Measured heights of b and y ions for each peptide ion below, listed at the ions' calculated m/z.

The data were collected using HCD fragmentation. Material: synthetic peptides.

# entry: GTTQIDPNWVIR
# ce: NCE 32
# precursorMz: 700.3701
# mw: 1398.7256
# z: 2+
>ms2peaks
> 784.446 100.0 y6
> 899.473 38.3 y7
> 1012.557 22.4 y8
> 175.119 6.4 y1
> 387.271 6.2 y3
> 1140.616 5.0 y9
> 159.076 4.8 b2
> 288.203 4.7 y2
> 388.183 4.4 b4
> 392.727 4.0 y6++
> 573.351 3.0 y4
> 501.267 2.3 b5
> 687.394 2.2 y5
> 1241.664 1.3 y10
> 616.294 0.8 b6
> 260.124 0.7 b3
> 450.240 0.5 y7++
> 570.812 0.3 y9++
> 713.346 0.1 b7

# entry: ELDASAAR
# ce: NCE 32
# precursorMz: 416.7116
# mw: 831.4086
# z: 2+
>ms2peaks
> 590.289 100.0 y6
> 404.225 87.6 y4
> 475.262 60.4 y5
> 175.119 56.2 y1
> 317.193 33.9 y3
> 246.156 14.2 y2
> 243.134 12.2 b2

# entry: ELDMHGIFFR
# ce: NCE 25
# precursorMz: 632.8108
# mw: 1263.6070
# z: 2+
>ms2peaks
> 639.361 100.0 y5
> 776.420 56.2 y6
> 511.747 55.6 y8++
> 454.234 40.7 y7++
> 388.714 37.3 y6++
> 358.161 28.8 b3
> 469.256 27.6 y3
> 1022.488 27.5 y8
> 626.260 25.9 b5
> 568.289 21.9 y9++
> 907.461 15.7 y7
> 796.366 11.8 b7
> 175.119 11.6 y1
> 582.340 10.9 y4
> 683.282 8.9 b6
> 322.187 7.7 y2
> 243.134 6.4 b2
> 943.434 4.7 b8
> 1090.503 3.5 b9
> 489.201 3.0 b4

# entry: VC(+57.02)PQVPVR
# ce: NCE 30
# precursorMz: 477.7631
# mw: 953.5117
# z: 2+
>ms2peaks
> 695.420 100.0 y6
> 348.214 30.7 y6++
> 260.106 18.3 b2
> 371.240 8.5 y3
> 428.229 6.5 y7++
> 470.309 6.5 y4
> 598.367 4.9 y5
> 175.119 2.6 y1
> 855.451 1.4 y7
> 485.218 0.4 b4

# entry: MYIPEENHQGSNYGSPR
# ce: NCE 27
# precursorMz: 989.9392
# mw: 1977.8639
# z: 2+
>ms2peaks
> 786.345 100.0 y14++
> 1571.683 23.2 y14
> 295.111 17.8 b2
> 842.887 12.9 y15++
> 837.385 6.9 y8
> 965.444 5.8 y9
> 1102.502 5.6 y10
> 1216.545 3.1 y11
> 924.419 2.2 y16++
> 673.298 2.0 y12++
> 1474.631 1.9 y13
> 416.225 1.7 y4
> 272.172 1.6 y2

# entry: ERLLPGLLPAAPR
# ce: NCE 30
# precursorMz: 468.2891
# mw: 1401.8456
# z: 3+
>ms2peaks
> 511.299 100.0 y5
> 779.477 57.4 b7
> 256.153 46.7 y5++
> 666.393 22.7 b6
> 414.246 18.5 y4
> 892.561 11.6 b8
> 343.209 7.7 y3
> 390.242 6.7 b7++
> 175.119 4.5 y1
> 272.172 3.0 y2
> 624.383 2.9 y6
> 333.700 2.0 b6++
> 312.695 1.3 y6++
> 172.108 1.2 y3++
> 399.235 0.8 b3
> 286.151 0.7 b2
> 446.274 0.6 y9++

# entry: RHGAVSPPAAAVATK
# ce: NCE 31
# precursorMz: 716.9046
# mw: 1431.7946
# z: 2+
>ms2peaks
> 508.275 100.0 b11++
> 472.757 58.0 b10++
> 557.809 35.4 b12++
> 248.160 34.8 y2
> 319.198 34.5 y3
> 1015.543 28.4 b11
> 1185.649 27.4 b13
> 1114.612 27.2 b12
> 593.328 24.9 b13++
> 437.238 19.0 b9++
> 147.113 16.5 y1
> 608.326 14.3 b6
> 944.506 14.1 b10
> 418.266 12.5 y4
> 643.852 11.9 b14++
> 825.483 9.3 y9
> 873.469 7.2 b9
> 521.294 6.4 b5
> 1286.696 5.5 b14
> 489.303 5.1 y5
> 638.854 5.0 y14++
> 912.515 4.6 y10
> 1276.701 2.9 y14
> 401.720 2.1 b8++
> 1139.642 1.8 y13
> 422.226 1.8 b4

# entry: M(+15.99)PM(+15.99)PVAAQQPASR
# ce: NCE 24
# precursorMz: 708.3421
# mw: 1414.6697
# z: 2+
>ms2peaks
> 1024.553 100.0 y10
> 586.298 90.2 y11++
> 392.131 44.4 b3
> 430.241 32.9 y4
> 828.432 31.4 y8
> 245.095 21.6 b2
> 757.395 18.8 y7
> 634.824 15.2 y12++
> 558.299 11.8 y5
> 686.358 11.7 y6
> 588.252 11.5 b5
> 1171.589 9.3 y11
> 512.780 7.6 y10++
> 986.443 7.6 b9
> 659.289 7.5 b6
> 927.501 5.2 y9
> 175.119 4.3 y1
> 262.151 4.2 y2
> 730.326 2.9 b7
> 858.385 2.8 b8
> 464.254 2.0 y9++
> 333.188 1.4 y3
> 1268.642 1.3 y12
> 489.184 1.3 b4
> 1241.565 0.7 b12
> 1154.533 0.6 b11

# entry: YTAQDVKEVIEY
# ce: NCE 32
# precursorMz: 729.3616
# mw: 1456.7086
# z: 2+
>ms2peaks
> 182.081 100.0 y1
> 1034.515 68.0 b9
> 935.447 65.8 b8
> 265.118 54.1 b2
> 1147.599 22.9 b10
> 678.309 22.1 b6
> 579.241 20.0 b5
> 468.227 18.3 b8++
> 780.414 14.2 y6
> 311.124 13.3 y2
> 994.509 12.9 y8
> 1193.605 10.6 y10
> 464.214 9.4 b4
> 879.482 8.4 y7
> 806.404 8.0 b7
> 424.208 6.3 y3
> 1276.642 5.2 b11
> 517.761 4.8 b9++
> 1122.568 4.5 y9

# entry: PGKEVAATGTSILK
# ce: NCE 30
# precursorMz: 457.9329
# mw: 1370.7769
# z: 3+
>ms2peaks
> 618.382 100.0 y6
> 719.430 88.4 y7
> 147.113 75.9 y1
> 790.467 41.0 y8
> 260.197 37.8 y2
> 582.325 29.3 b6
> 412.219 27.0 b4
> 561.361 24.3 y5
> 653.362 24.0 b7
> 511.287 18.1 b5
> 283.176 17.2 b3
> 460.313 16.2 y4
> 155.081 15.3 b2
> 291.666 12.3 b6++
> 327.184 7.6 b7++
> 861.504 6.5 y9
> 373.281 5.5 y3
> 256.147 5.2 b5++

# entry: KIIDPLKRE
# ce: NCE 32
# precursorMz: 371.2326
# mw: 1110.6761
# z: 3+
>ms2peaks
> 321.700 100.0 y5++
> 432.257 61.6 y3
> 545.341 54.5 y4
> 642.393 49.6 y5
> 757.420 16.0 y6
> 470.297 13.9 b4
> 379.214 9.4 y6++
> 304.162 7.6 y2
> 435.756 6.7 y7++
> 492.298 6.4 y8++
> 870.504 3.8 y7
> 355.270 3.2 b3
> 242.186 3.0 b2
> 273.174 1.9 y4++
> 567.350 1.3 b5
> 148.060 0.7 y1
> 216.632 0.4 y3++